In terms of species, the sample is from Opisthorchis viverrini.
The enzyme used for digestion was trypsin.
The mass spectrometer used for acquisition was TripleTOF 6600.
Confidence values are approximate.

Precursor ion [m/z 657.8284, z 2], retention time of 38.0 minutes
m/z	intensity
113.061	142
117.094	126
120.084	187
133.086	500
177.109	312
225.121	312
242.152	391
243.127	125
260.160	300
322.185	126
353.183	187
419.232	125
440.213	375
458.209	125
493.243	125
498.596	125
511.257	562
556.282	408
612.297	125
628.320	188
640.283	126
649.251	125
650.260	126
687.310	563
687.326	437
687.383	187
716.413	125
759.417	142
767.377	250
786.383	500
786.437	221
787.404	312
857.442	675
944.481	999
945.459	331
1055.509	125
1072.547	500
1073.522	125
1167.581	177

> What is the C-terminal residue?
Residue: arginine (R).

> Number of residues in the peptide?
11 residues in total.

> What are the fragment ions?
y2 (322.185), y4 (556.282), y5 (687.326), y6 (786.383), y7 (857.442), y8 (944.481), b6 (628.320), y9-NH3 (1055.509), y10-H2O (1167.581), b2-H2O (225.121), b3-H2O (353.183), b4-H2O (440.213), b5-H2O (511.257)

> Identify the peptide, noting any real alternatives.
(+42.01)-SLQSAVMYAFR
Match confidence: 0.99

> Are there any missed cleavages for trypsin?
Missed sites: 0.

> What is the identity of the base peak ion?
m/z 944.481 = y8; the last 8 residues (SAVMYAFR), charge 1+.

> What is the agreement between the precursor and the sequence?
Error in ppm: -1.2 (calculated m/z 657.8292).

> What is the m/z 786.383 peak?
The peak at m/z 786.383 comes from y6, that is, the last 6 residues (VMYAFR), charge 1+.